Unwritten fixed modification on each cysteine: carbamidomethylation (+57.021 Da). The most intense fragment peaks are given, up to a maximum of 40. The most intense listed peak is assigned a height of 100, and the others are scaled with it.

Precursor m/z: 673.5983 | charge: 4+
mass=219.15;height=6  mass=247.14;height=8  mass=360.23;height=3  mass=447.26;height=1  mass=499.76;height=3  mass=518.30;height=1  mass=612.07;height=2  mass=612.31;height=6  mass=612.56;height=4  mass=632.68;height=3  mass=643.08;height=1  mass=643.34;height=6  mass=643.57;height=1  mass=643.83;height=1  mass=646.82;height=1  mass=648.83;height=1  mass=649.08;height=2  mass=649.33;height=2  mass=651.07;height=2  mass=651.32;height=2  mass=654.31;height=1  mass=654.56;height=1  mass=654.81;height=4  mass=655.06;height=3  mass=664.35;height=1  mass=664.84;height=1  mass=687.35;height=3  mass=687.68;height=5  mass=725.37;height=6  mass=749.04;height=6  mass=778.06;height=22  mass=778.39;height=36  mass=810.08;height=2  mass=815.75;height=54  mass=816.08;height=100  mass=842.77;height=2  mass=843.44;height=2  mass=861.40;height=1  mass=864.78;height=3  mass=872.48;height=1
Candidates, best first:
- VFISANPEDTGAERQALRETVYPK, 90%
PTMs: none
Molecular formula: C118H187N33O39
Bond coverage: 6 of 23
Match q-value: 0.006
Source protein: NACHT and WD repeat domain-containing protein 2 (Nwd2, Q6P5U7)
Location: 43-66
Precursor neutral mass: 2690.364 Da
Ions assigned: 219.15 is a2, 247.14 is b2, 360.23 is b3, 447.26 is b4, 518.30 is b5, 612.07 is y22(4+), 648.83 is y23(4+), 649.08 is y23(4+) M+1, 649.33 is y23(4+) M+2, 687.35 is y18(3+), 687.68 is y18(3+) M+1, 725.37 is y19(3+), 749.04 is y20(3+), 778.06 is y21(3+), 778.39 is y21(3+) M+1, 815.75 is y22(3+), 816.08 is y22(3+) M+1, 864.78 is y23(3+)

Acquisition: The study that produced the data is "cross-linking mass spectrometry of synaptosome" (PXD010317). Sample from Mus musculus. Sample conditions: run type: fraction series; strain: C57BL/6; material: hippocampus; extract: synaptosome fraction; treatment: DSSO cross-linking; fraction: SCX fraction 17. Digestion of the proteins employed trypsin. Spectra were acquired by CID fragmentation; the instrument was LTQ Orbitrap Elite.